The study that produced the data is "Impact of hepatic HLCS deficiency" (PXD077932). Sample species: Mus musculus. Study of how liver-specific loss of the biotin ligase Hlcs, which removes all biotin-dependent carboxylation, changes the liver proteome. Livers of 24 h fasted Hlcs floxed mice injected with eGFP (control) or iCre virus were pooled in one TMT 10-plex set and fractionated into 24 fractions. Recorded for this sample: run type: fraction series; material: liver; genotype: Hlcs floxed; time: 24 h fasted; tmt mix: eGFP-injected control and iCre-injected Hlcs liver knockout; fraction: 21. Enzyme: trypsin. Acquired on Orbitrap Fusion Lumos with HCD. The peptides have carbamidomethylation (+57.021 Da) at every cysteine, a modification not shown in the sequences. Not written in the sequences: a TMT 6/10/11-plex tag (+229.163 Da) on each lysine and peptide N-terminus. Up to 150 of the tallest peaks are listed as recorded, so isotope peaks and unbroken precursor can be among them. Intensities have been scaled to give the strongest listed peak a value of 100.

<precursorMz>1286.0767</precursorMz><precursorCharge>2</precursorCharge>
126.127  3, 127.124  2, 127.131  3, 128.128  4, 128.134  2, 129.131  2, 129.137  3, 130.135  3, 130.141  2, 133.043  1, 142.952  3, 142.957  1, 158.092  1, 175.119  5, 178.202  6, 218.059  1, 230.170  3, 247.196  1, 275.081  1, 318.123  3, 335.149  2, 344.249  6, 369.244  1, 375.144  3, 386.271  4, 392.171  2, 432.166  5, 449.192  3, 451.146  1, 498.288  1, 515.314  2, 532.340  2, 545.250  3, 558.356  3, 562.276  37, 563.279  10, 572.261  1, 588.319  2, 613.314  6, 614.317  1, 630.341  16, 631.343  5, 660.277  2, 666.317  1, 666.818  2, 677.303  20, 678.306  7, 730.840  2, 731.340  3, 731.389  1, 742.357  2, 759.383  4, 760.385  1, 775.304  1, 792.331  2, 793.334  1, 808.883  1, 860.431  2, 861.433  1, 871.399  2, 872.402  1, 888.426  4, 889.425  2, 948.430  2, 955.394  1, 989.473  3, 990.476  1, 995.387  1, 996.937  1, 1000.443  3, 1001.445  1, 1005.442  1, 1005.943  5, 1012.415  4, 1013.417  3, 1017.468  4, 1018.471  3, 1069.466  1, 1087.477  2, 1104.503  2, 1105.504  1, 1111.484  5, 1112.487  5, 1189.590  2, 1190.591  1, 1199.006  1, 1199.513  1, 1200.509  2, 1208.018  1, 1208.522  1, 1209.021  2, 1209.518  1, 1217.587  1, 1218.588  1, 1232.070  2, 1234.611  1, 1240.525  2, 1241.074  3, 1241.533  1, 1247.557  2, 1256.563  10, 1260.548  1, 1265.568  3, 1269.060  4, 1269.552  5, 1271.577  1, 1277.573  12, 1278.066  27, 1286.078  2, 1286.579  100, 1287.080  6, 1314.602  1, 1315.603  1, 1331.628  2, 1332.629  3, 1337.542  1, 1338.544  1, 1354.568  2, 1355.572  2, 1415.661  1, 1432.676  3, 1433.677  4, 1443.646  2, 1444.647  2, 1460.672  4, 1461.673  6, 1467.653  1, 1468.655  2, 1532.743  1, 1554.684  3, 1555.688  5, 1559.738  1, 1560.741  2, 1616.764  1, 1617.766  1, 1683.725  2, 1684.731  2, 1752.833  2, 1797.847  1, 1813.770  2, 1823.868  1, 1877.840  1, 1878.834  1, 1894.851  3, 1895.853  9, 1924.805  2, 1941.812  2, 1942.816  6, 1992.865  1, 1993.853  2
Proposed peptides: {"REDEEESLNEVGYDDIGGCR": "secure"}
Mods: only the fixed ones | Elemental formula: C101[13C]4H164N29[15N]O43S | Calculated mass: 2570.1394 Da | Bonds covered: 19 of 19 | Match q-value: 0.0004 | Measured neutral mass: 2570.139 Da | Order not fixed by the main ion series: none
Peak assignments: y1 (175.119), y2 (335.149), y3 (392.171), y4 (449.192), y5 (562.276), y6 (677.303), y7 (792.331), y8 (955.394), y9 (1012.415), y10 (1111.484), y11 (1240.525), y12 (1354.568), y13 (1467.653), y14 (1554.684), y15 (1683.725), y17 (1941.812), b1 (386.271), b2 (515.314), b3 (630.341), b4 (759.383), b5 (888.426), b6 (1017.468), b7 (1104.503), b8 (1217.587), b9 (1331.628), b10 (1460.672), b10++ (730.840), b11 (1559.738), b12 (1616.764), b12++ (808.883), b14 (1894.851), b15++ (1005.442), y1-NH3 (158.092), y2-NH3 (318.123), y3-NH3 (375.144), y4-NH3 (432.166), y5-NH3 (545.250), y6-NH3 (660.277), y7-NH3 (775.304), y9-NH3 (995.387), y12-NH3 (1337.542), b2-NH3 (498.288), b3-NH3 (613.314), b4-NH3 (742.357), b5-NH3 (871.399), b6-NH3 (1000.443), b7-NH3 (1087.477), b9-NH3 (1314.602), b10-NH3 (1443.646), b14-NH3 (1877.840), b15-NH3 (1992.865), b15-NH3++ (996.937), a4 (731.389), a5 (860.431), a6 (989.473), a8 (1189.590), a10 (1432.676), parent-NH3++ (1277.573), parent++ (1286.078), int GC (218.059), int GGC (275.081), int GYDD (451.146), imm. C(cam) (133.043), tag ion (230.170), reporter ion (126.127), reporter ion (127.124), reporter ion (127.131), reporter ion (128.128), reporter ion (128.134), reporter ion (129.131), reporter ion (129.137), reporter ion (130.135), reporter ion (130.141), y5 M+1 (563.279), b3-NH3 M+1 (614.317), b3 M+1 (631.343), y6 M+1 (678.306), b4 M+1 (760.385), y7 M+1 (793.334), a5 M+1 (861.433), b5-NH3 M+1 (872.402), b5 M+1 (889.425), a6 M+1 (990.476), b6-NH3 M+1 (1001.445), y9 M+1 (1013.417), b6 M+1 (1018.471), b7 M+1 (1105.504), y10 M+1 (1112.487), a8 M+1 (1190.591), b8 M+1 (1218.588), y11 M+1 (1241.533), parent-NH3++ M+1 (1278.066), b9-NH3 M+1 (1315.603), b9 M+1 (1332.629), y12-NH3 M+1 (1338.544), y12 M+1 (1355.572), a10 M+1 (1433.677), b10-NH3 M+1 (1444.647), b10 M+1 (1461.673), y13 M+1 (1468.655), y14 M+1 (1555.688), b11 M+1 (1560.741), b12 M+1 (1617.766), y15 M+1 (1684.731), b14-NH3 M+1 (1878.834), b15-NH3 M+1 (1993.853)